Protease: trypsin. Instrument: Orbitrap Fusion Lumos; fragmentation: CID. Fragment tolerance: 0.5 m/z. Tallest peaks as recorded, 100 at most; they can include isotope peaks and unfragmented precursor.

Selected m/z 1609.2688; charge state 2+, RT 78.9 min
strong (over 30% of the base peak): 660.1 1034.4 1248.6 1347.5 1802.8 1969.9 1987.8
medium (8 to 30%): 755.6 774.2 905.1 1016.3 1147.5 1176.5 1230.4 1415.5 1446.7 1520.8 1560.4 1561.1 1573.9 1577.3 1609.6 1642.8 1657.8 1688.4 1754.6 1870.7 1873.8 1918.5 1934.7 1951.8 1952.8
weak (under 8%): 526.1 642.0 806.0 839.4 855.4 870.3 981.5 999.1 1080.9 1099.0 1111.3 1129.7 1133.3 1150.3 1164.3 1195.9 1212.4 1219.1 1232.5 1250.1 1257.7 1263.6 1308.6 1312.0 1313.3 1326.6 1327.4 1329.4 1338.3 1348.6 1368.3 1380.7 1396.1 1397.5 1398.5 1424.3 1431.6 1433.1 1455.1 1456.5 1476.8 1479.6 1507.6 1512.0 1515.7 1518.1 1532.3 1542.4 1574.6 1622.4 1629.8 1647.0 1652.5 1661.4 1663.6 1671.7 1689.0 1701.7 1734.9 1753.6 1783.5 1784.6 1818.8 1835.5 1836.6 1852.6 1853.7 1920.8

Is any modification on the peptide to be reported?
Modifications to report: none.

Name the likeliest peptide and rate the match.
SASAQVQTNELTNANQNVVTLEMNPEGTEK
Match confidence: confident, 99%

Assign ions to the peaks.
526.1 b6-H2O, 660.1 y6, 774.2 y7, 870.3 b9-NH3, 905.1 y8, 1016.3 b10, 1034.4 y9, 1111.3 b11-H2O, 1147.5 y10, 1212.4 b12-H2O, 1230.4 b12, 1248.6 y11, 1329.4 y12-H2O, 1347.5 y12, 1348.6 y12 iso1, 1397.5 b14-H2O, 1398.5 b14-NH3, 1415.5 b14, 1446.7 y13, 1560.4 y14, 1657.8 b16, 1671.7 y15-NH3, 1688.4 y15, 1753.6 b17-H2O, 1754.6 b17-NH3, 1802.8 y16, 1852.6 b18-H2O, 1870.7 b18, 1873.8 y17, 1951.8 b19-H2O, 1952.8 b19-NH3, 1969.9 b19, 1987.8 y18

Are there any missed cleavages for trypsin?
The peptide contains none.

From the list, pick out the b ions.
b10, b12, b14, b16, b18 and b19.

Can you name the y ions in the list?
y6, y7, y8, y9, y10, y11, y12, y13, y14, y15, y16, y17 and y18.

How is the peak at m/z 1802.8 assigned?
The peak at m/z 1802.8 belongs to y16, i.e. the last 16 residues (NQNVVTLEMNPEGTEK), charge 1+.